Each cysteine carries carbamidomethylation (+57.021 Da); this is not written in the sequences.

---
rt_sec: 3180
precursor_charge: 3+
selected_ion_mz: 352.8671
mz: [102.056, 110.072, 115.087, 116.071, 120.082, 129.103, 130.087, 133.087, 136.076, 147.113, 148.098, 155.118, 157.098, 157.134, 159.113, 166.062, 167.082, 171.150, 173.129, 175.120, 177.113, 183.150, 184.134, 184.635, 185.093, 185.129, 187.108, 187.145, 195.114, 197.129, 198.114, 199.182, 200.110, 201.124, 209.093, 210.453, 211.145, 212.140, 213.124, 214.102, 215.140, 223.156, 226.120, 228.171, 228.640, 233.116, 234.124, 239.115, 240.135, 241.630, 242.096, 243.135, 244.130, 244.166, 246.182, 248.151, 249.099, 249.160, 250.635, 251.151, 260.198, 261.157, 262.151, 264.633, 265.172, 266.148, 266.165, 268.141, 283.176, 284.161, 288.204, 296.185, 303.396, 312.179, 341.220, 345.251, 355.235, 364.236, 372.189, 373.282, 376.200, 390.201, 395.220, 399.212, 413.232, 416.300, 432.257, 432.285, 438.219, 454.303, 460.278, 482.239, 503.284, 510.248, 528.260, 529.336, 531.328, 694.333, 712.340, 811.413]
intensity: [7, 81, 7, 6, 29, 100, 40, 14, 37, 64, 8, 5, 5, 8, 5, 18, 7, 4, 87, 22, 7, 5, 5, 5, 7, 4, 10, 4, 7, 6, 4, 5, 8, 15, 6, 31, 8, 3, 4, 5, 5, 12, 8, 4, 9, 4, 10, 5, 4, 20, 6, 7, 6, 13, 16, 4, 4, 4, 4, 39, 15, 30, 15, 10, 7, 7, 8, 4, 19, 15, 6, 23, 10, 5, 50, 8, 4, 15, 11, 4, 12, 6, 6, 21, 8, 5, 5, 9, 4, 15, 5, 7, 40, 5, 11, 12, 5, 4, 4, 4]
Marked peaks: [(110.072, "H immonium"), (120.082, "F immonium"), (129.103, "y1-H2O+"), (130.087, "y1-NH3+"), (147.113, "y1+"), (173.129, "y3++"), (198.114, "b3-H2O++"), (228.171, "y2-H2O+"), (246.182, "y2+"), (248.151, "b2-H2O+"), (264.633, "b4++"), (265.172, "y5++"), (266.165, "b2+"), (284.161, "PSV internal"), (345.251, "y3+"), (395.220, "b3-H2O+"), (413.232, "b3+"), (432.285, "y4+"), (510.248, "b4-H2O+"), (528.260, "b4+"), (529.336, "y5+"), (694.333, "b6-H2O+"), (712.340, "b6+"), (811.413, "b7+")]
Likeliest peptide: HKFDPSVVK
Match probability: 99%
Other contenders: none in contention
Modified residues: none; Molecular formula: C49H77N13O13; Monoisotopic mass: 1055.5764 Da; Matched intensity: 40%; Bonds covered: 7 of 8; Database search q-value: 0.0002; Species: Drosophila melanogaster; Precursor neutral mass: 1055.579 Da; Cleavage: one end was not made by the enzyme; Order not fixed by the main ion series: H1-K2

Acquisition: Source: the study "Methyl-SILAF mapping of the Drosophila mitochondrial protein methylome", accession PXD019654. The analysed material came from Drosophila melanogaster. enzyme=trypsin. Ion dissociation was performed by HCD.